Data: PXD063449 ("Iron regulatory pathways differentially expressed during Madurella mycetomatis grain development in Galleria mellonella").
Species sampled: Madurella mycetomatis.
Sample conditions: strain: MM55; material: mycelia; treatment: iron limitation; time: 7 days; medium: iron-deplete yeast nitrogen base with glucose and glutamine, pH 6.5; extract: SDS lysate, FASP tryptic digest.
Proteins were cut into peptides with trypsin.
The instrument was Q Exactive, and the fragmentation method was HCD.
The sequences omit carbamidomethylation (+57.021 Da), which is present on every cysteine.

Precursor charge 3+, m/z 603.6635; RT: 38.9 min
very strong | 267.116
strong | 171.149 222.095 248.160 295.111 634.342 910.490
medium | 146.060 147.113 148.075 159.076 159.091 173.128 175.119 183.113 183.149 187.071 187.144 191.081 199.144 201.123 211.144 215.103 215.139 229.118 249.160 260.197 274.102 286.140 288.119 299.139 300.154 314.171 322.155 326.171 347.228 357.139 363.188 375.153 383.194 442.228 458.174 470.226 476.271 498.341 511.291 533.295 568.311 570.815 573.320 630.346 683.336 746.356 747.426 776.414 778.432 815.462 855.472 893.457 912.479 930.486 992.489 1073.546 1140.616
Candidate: VVDALGNPIDGKGPIN[Deamidated]TK
Posterior probability: 99%
Intensity explained: 29% | Bond coverage: 11 of 17 | Source protein: ATP synthase subunit alpha (MMYC01_208904, A0A175VRU2) | Precursor neutral mass: 1807.969 Da | Order not fixed by the main ion series: A4-N7, P8-I9, G11-K12
Peak annotations: 147.11 is y1 | 171.15 is a2 | 199.14 is b2 | 248.16 is y2 | 286.14 is internal-VDA | 300.15 is internal-DAL | 314.17 is b3 | 326.17 is internal-PID | 363.19 is y3 | 383.19 is internal-PIDG | 476.27 is y4 | 511.29 is internal-PIDGK | 568.31 is internal-PIDGKG | 570.82 is y11²⁺ | 573.32 is y5 | 630.35 is y6 | 815.46 is y8 | 912.48 is y9-H2O | 930.49 is y9 | 1140.62 is y11